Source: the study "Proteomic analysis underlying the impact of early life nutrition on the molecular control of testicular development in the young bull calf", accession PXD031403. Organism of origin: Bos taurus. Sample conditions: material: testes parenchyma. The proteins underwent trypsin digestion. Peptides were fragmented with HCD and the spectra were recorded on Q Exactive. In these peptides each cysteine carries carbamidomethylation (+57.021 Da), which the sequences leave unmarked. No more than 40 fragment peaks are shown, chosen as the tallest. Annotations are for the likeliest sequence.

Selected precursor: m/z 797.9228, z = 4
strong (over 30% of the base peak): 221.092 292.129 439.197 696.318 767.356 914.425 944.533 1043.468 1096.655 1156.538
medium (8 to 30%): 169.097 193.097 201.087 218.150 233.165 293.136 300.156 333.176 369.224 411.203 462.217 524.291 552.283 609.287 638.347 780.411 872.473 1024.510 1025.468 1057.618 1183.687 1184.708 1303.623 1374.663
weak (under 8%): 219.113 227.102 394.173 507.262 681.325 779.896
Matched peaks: 944.53 y8; 1057.62 y9; 872.47 y24+++; 169.10 b2
Match: APEYIPNAHQFGLAEGSHLVLPFNQLAVR
How sure: 0.60
Neutral mass: 3187.662 Da
Apparently also in the isolation window: GYAFIEFASFEDAK [z=2] - 218.15 y2; 221.09 b2; 292.13 b3; 333.18 y3; 439.20 b4; 462.22 y4; 552.28 b5; 609.29 y5; 681.33 b6; 696.32 y6; 767.36 y7; 914.43 y8; 1043.47 y9; 1303.62 y11; 1374.66 y12